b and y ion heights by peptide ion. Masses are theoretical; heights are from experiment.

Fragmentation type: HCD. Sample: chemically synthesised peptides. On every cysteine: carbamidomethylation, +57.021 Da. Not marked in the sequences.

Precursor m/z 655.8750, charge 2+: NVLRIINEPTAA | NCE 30
- (161.092) 18 "y2"
- (262.140) 5 "y3"
- (327.203) 2 "b3"
- (359.193) 47 "y4"
- (412.261) 5 "b7++"
- (476.782) 18 "b8++"
- (483.304) 8 "b4"
- (488.235) 2 "y5"
- (525.309) 9 "b9++"
- (575.833) 10 "b10++"
- (596.388) 10 "b5"
- (611.351) 4 "b11++"
- (709.472) 29 "b6"
- (823.515) 26 "b7"
- (952.557) 100 "b8"
- (984.547) 2 "y9"
- (1150.658) 12 "b10"

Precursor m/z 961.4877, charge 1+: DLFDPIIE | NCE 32
- (148.060) 4 "y1"
- (229.118) 65 "b2"
- (261.145) 66 "y2"
- (374.229) 4 "y3"
- (376.187) 23 "b3"
- (471.281) 100 "y4"
- (491.214) 48 "b4"
- (586.308) 14 "y5"
- (588.266) 59 "b5"
- (701.350) 34 "b6"
- (814.435) 13 "b7"

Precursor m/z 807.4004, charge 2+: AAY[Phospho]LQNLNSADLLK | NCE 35
- (143.081) 11 "b2"
- (147.113) 10 "y1"
- (260.197) 10 "y2"
- (373.281) 9 "y3"
- (386.111) 100 "b3"
- (488.308) 9 "y4"
- (499.195) 14 "b4"
- (559.345) 6 "y5"
- (627.254) 4 "b5"
- (646.377) 12 "y6"
- (760.420) 21 "y7"
- (854.381) 2 "b7"
- (873.504) 13 "y8"
- (987.547) 23 "y9"
- (1115.605) 8 "y10"
- (1228.690) 8 "y11"

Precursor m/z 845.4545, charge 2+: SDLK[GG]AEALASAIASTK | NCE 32
- (147.113) 9 "y1"
- (203.066) 5 "b2"
- (248.160) 7 "y2"
- (316.150) 7 "b3"
- (335.193) 18 "y3"
- (406.230) 31 "y4"
- (519.314) 13 "y5"
- (558.288) 18 "b4"
- (590.351) 10 "y6"
- (629.325) 9 "b5"
- (677.383) 20 "y7"
- (687.883) 13 "y13++"
- (744.425) 6 "y14++"
- (748.420) 35 "y8"
- (758.368) 6 "b6"
- (829.405) 5 "b7"
- (861.504) 30 "y9"
- (932.541) 45 "y10"
- (942.489) 6 "b8"
- (1013.526) 5 "b9"
- (1061.584) 57 "y11"
- (1132.621) 100 "y12"
- (1374.759) 6 "y13"

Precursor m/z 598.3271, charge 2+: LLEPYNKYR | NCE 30
- (175.119) 14 "y1"
- (227.175) 51 "b2"
- (338.182) 3 "y2"
- (356.218) 10 "b3"
- (420.722) 47 "y6++"
- (485.243) 12 "y7++"
- (541.785) 10 "y8++"
- (580.320) 8 "y4"
- (743.383) 7 "y5"
- (840.436) 100 "y6"
- (969.479) 34 "y7"
- (1082.563) 5 "y8"

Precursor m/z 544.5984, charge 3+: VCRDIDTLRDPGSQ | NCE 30
- (147.076) 56 "y1"
- (234.108) 19 "y2"
- (266.121) 4 "b4++"
- (322.663) 1 "b5++"
- (380.176) 9 "b6++"
- (388.183) 6 "y4"
- (416.207) 2 "b3"
- (430.700) 3 "b7++"
- (503.210) 2 "y5"
- (531.234) 8 "b4"
- (565.293) 9 "b9++"
- (622.806) 80 "b10++"
- (644.318) 5 "b5"
- (659.311) 10 "y6"
- (671.333) 9 "b11++"
- (686.844) 4 "y12++"
- (699.843) 97 "b12++"
- (743.359) 100 "b13++"
- (759.345) 21 "b6"
- (766.860) 6 "y13++"
- (772.395) 5 "y7"
- (860.393) 6 "b7"
- (873.442) 4 "y8"
- (988.469) 1 "y9"

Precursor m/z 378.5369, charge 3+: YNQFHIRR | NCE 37
- (175.119) 100 "y1"
- (222.656) 7 "y3++"
- (278.114) 5 "b2"
- (291.185) 29 "y4++"
- (331.220) 6 "y2"
- (364.719) 23 "y5++"
- (428.749) 16 "y6++"
- (444.304) 8 "y3"
- (485.770) 30 "y7++"
- (581.363) 9 "y4"
- (728.431) 3 "y5"